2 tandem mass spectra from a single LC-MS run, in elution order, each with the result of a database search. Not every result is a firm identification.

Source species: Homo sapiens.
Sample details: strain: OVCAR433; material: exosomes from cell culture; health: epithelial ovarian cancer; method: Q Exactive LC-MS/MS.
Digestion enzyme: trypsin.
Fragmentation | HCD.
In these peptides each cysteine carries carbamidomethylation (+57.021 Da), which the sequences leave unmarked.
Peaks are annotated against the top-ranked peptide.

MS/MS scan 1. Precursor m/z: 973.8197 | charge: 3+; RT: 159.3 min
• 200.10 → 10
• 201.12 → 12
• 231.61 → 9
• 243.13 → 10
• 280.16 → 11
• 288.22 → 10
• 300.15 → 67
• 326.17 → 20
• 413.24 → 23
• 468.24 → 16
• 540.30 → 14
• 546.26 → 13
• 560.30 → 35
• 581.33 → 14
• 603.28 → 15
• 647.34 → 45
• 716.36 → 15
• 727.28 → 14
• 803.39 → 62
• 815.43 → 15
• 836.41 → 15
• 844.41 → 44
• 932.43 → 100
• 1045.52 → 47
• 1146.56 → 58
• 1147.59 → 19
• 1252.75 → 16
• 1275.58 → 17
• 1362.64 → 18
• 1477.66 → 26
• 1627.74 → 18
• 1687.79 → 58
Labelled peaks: 200.10 internal AQ, 201.12 internal LS, 243.13 internal EI, 300.15 b3, 326.17 internal PLD, 413.24 b4, 560.30 y5, 647.34 b6, 716.36 b7-H2O, 803.39 y7, 815.43 b8-H2O, 844.41 y15++, 932.43 y8, 1045.52 y9, 1146.56 y10, 1362.64 y12, 1477.66 y13, 1687.79 y15
Interpretation: AVEIYASVAQLSPLDSETLENEAN[Deamidated]NIK
Estimated probability: 0.45
Alternative assignments: AVEIYASVAQLSPLDSETLENEANN[Deamidated]IK, 0.45
Neutral mass: 2918.437 Da

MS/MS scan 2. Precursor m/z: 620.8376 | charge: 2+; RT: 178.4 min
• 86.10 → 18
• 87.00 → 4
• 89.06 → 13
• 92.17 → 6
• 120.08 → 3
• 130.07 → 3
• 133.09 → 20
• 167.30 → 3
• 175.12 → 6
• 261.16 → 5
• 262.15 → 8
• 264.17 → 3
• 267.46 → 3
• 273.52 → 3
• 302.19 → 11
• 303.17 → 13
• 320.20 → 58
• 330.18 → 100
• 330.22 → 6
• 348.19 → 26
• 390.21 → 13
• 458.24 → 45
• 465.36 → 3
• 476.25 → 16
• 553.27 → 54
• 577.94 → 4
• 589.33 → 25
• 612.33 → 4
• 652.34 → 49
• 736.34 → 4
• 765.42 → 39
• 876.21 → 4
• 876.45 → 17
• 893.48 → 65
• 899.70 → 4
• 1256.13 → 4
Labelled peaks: 86.10 imm(L/I), 120.08 imm(F), 175.12 y1, 262.15 y2, 612.33 precursor-NH3++
Interpretation: [Acetyl]-GTFQIVYKSR
Estimated probability: 0.45
Alternative assignments: anything else, 0.55
Neutral mass: 1239.661 Da